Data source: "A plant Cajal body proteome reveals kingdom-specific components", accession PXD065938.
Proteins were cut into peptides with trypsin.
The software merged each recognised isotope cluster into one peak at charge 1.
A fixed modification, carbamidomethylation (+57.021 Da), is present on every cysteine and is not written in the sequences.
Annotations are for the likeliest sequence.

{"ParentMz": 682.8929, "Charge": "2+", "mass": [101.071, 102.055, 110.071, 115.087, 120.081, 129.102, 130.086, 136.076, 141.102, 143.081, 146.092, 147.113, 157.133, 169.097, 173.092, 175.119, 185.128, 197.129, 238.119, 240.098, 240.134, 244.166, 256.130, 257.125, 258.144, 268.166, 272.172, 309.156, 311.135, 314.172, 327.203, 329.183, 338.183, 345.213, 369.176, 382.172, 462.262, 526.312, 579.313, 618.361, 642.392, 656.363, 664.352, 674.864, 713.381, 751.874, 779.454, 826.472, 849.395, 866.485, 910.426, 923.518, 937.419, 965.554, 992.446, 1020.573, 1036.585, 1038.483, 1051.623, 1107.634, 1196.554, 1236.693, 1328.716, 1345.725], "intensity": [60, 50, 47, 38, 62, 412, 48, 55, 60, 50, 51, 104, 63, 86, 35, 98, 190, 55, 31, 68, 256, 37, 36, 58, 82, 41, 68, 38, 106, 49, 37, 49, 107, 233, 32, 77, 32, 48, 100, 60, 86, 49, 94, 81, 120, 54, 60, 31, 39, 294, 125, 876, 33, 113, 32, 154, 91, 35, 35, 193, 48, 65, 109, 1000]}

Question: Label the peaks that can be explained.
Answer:
147.113	y1
345.213	y3
656.363	y6
713.381	y7
826.472	y8
923.518	y9
462.262	y9++
1051.623	y10
526.312	y10++
185.128	b2
314.172	b3
1020.573	b10
129.102	y1-H2O
130.086	y1-NH3
327.203	y3-H2O
157.133	a2
268.166	internal PIG
329.183	internal AEK
369.176	internal GPVD
579.313	internal PIGPVD
102.055	imm E

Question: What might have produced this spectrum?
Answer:
- LAEKPIGPVDPTK	firm

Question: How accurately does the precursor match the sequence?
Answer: Calc. m/z 682.8928, error +0.1 ppm.

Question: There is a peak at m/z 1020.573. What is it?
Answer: Peak at m/z 1020.573, assigned b10: the first 10 residues (LAEKPIGPVD), charge 1+.

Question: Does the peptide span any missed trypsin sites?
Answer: None were missed.